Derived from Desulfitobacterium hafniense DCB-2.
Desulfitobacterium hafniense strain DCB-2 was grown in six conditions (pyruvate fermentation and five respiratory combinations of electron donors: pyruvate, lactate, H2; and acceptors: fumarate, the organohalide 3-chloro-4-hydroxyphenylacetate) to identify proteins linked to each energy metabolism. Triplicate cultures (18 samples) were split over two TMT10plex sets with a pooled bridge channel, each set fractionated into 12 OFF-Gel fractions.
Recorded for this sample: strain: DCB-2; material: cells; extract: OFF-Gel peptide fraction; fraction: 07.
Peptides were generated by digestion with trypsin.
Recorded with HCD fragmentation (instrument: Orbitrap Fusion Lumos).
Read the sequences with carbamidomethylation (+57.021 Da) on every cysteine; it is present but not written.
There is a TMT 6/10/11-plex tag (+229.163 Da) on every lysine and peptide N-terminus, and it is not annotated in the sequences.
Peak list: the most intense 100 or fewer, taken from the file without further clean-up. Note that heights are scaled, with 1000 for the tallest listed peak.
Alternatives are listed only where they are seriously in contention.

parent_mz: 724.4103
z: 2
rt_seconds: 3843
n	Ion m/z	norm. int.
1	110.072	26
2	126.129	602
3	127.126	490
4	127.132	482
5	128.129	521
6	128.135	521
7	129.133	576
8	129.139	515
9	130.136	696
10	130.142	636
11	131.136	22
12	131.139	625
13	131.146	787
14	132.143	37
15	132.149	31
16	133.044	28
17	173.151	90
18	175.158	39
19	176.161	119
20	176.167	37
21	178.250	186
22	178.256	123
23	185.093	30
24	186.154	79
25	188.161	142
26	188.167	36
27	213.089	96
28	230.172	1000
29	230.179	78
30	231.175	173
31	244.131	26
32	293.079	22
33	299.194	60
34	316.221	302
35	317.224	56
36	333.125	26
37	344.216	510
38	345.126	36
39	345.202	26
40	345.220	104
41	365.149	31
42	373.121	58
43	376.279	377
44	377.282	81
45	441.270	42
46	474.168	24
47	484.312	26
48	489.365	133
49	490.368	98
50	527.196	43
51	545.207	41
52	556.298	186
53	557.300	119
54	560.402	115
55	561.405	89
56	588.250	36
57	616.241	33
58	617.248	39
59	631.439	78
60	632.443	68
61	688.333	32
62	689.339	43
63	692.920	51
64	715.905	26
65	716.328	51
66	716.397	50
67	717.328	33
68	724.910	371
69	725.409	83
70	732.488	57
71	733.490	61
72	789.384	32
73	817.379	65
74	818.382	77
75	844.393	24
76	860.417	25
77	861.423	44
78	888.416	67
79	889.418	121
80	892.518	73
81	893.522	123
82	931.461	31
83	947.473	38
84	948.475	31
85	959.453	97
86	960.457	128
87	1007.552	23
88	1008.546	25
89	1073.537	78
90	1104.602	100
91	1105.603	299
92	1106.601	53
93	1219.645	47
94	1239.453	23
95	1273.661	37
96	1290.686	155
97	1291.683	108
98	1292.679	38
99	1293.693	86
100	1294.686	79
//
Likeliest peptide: NPDCTAALK
Confidence: 99%
Modified residues: only the fixed ones; Molecular formula: C56[13C]8H108N14[15N]2O19S; Calculated mass: 1446.7906 Da; Error: +10.6 ppm; Share of listed intensity explained: 73%; Cleavages seen: 8 of 8; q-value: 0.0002; Protein: HipA-like C-terminal domain-containing protein (Dhaf_4948, B8G0K5); Residues the ladder does not order: none
Ions assigned: y1 (376.279) | y2 (489.365) | y3 (560.402) | y4 (631.439) | y4^2 (316.221) | y5 (732.488) | y6 (892.518) | y7 (1007.552) | y8 (1104.602) | b1 (344.216) | b2 (441.270) | b3 (556.298) | b4 (716.328) | b5 (817.379) | b6 (888.416) | b7 (959.453) | a4 (688.333) | a5 (789.384) | a6 (860.417) | a7 (931.461) | TAA internal (244.131) | CTA internal (333.125) | PDC internal (373.121) | PDCT internal (474.168) | PDCTA internal (545.207) | PDCTAA internal (616.241) | immonium C(cam) (133.044) | whole tag (230.172) | tag reporter (126.129) | tag reporter (127.126) | tag reporter (127.132) | tag reporter (128.129) | tag reporter (128.135) | tag reporter (129.133) | tag reporter (129.139) | tag reporter (130.136) | tag reporter (130.142) | tag reporter (131.136) | tag reporter (131.139) | tag reporter (131.146) | tag reporter isotope (132.143) | tag reporter isotope (132.149) | whole tag isotope (231.175) | b1 isotope (345.220) | y1 isotope (377.282) | b3 isotope (557.300) | y3 isotope (561.405) | b4 isotope (717.328)